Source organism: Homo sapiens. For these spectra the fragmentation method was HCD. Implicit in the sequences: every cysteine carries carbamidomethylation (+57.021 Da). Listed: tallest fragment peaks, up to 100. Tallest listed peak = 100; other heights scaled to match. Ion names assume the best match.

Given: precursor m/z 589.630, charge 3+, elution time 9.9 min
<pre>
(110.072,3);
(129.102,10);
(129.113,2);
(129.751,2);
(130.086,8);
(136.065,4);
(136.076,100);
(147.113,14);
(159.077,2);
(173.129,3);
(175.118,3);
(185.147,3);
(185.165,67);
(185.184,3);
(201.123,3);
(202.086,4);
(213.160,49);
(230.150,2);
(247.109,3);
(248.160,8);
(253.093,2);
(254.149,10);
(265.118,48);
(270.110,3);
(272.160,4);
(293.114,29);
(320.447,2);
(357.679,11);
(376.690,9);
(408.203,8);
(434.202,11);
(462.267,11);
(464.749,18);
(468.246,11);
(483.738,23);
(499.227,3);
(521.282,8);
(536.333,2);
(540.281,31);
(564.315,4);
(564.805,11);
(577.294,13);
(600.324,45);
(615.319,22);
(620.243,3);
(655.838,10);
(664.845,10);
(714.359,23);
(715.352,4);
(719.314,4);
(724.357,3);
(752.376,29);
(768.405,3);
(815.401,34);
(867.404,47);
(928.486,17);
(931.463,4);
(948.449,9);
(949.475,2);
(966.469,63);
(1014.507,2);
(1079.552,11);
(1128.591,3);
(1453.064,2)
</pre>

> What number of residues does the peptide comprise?
The peptide is 15 residues long.

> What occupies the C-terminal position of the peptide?
R, arginine.

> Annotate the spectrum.
175.12  y(1) +R
462.27  y(4) +SSI
577.29  y(5) +D
714.36  y(6) +H
357.68  y(6)²⁺
815.40  y(7) +T
408.20  y(7)²⁺
928.49  y(8) +L
464.75  y(8)²⁺
521.28  y(9)²⁺ +I
1128.59  y(10) +S
564.81  y(10)²⁺
600.32  y(11)²⁺ +A
664.85  y(12)²⁺ +E
655.84  y(12)-H2O²⁺
254.15  int. ASI-H2O
272.16  int. ASI
110.07  immonium H
129.11  immonium R
136.08  immonium Y

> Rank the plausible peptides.
1) M[Oxidation]KYEASILTHDSSIR (99%)